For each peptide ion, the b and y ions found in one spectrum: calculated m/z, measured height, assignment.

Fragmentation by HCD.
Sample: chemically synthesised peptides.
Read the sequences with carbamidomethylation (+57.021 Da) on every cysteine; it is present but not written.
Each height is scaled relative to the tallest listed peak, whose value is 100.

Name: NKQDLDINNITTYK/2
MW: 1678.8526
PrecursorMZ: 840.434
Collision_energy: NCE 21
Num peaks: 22
147.113 14 y1
243.145 53 b2
310.176 41 y2
371.204 39 b3
411.224 55 y3
486.231 47 b4
512.271 85 y4
599.315 51 b5
714.342 50 b6
719.365 15 y12 2+
783.412 39 y13 2+
827.426 44 b7
853.441 56 y7
966.525 70 y8
1055.512 13 b9
1081.552 80 y9
1168.596 46 b10
1194.636 51 y10
1269.643 42 b11
1309.663 68 y11
1370.691 26 b12
1437.722 100 y12

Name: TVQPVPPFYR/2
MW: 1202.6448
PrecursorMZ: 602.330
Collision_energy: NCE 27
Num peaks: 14
201.123 21 b2
329.182 24 b3
338.182 2 y2
340.182 38 y5 2+
389.716 2 y6 2+
426.235 1 b4
438.242 4 y7 2+
502.272 6 y8 2+
525.303 3 b5
582.303 5 y4
679.356 31 y5
778.425 4 y6
875.477 100 y7
1003.536 9 y8

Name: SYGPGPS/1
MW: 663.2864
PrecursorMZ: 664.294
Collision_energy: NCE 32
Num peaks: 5
203.103 62 y2
260.124 27 y3
357.177 100 y4
414.198 80 y5
462.198 13 b5

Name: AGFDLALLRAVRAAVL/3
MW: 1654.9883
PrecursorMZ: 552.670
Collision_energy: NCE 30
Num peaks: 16
129.066 9 b2
132.102 2 y1
276.134 3 b3
391.161 5 b4
428.280 2 y8 2+
484.822 5 y9 2+
504.245 1 b5
541.364 12 y10 2+
576.882 44 y11 2+
633.424 54 y12 2+
690.938 100 y13 2+
699.451 3 y7
713.420 1 b14 2+
762.954 2 b15 2+
764.472 36 y14 2+
792.983 52 y15 2+

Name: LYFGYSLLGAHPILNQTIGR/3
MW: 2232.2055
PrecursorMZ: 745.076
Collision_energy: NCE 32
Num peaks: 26
175.119 7 y1
232.140 5 y2
277.155 39 b2
345.224 3 y3
446.272 3 y4
481.245 3 b4
506.301 7 y9 2+
574.331 3 y5
574.830 12 y10 2+
638.860 11 y12 2+
688.374 7 y6
695.402 19 y13 2+
751.944 11 y14 2+
795.460 27 y15 2+
801.458 10 y7
876.991 13 y16 2+
905.502 35 y17 2+
914.542 6 y8
979.036 48 y18 2+
1011.595 100 y9
1060.568 6 y19 2+
1148.653 22 y10
1219.691 7 y11
1276.712 26 y12
1389.796 11 y13
1589.912 2 y15

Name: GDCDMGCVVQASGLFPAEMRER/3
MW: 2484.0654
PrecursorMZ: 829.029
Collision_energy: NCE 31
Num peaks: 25
173.056 5 b2
175.119 9 y1
304.162 1 y2
333.086 6 b3
444.721 10 y7 2+
448.113 10 b4
518.256 8 y8 2+
579.154 4 b5
591.303 2 y4
603.308 5 y10 2+
636.175 2 b6
646.824 9 y11 2+
682.343 14 y12 2+
746.372 24 y13 2+
795.906 45 y14 2+
845.441 27 y15 2+
888.436 4 y7
925.456 26 y16 2+
953.967 100 y17 2+
1019.487 41 y18 2+
1035.504 1 y8
1077.000 30 y19 2+
1157.016 4 y20 2+
1205.609 1 y10
1491.737 1 y13

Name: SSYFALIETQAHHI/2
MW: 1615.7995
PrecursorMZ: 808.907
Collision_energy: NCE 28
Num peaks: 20
132.102 7 y1
269.161 12 y2
338.135 31 b3
406.220 19 y3
477.257 12 y4
485.203 19 b4
531.291 17 y9 2+
556.240 46 b5
566.809 10 y10 2+
605.315 15 y5
640.343 31 y11 2+
669.324 34 b6
706.363 34 y6
721.875 15 y12 2+
782.408 11 b7
835.406 84 y7
948.490 100 y8
1061.574 82 y9
1132.611 53 y10
1279.679 11 y11

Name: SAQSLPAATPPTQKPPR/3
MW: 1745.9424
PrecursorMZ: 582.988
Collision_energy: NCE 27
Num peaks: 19
159.076 4 b2
287.135 5 b3
313.193 1 y5 2+
369.224 4 y3
374.167 5 b4
460.769 18 y8 2+
487.251 5 b5
511.293 4 y9 2+
546.812 3 y10 2+
582.330 4 y11 2+
630.857 100 y12 2+
687.399 6 y13 2+
730.915 9 y14 2+
786.923 1 b16 2+
794.944 3 y15 2+
823.478 3 y7
920.531 19 y8
1021.579 2 y9
1092.616 2 y10

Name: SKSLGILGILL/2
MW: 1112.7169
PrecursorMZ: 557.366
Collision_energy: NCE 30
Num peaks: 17
132.102 37 y1
216.134 7 b2
245.186 82 y2
303.166 2 b3
350.224 1 b7 2+
378.734 7 b8 2+
415.292 2 y4
416.250 5 b4
435.276 5 b9 2+
473.272 4 b5
491.818 1 b10 2+
528.376 5 y5
586.356 20 b6
699.440 17 b7
756.461 60 b8
869.545 100 b9
982.630 19 b10

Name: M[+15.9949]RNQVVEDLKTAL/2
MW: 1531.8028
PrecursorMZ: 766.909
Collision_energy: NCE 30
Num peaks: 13
432.282 31 y4
494.729 25 b8 2+
545.366 25 y5
615.319 11 b10 2+
645.314 24 b5
665.843 77 b11 2+
701.361 49 b12 2+
744.382 37 b6
789.435 8 y7
873.425 20 b7
988.452 91 b8
1101.536 100 b9
1229.631 18 b10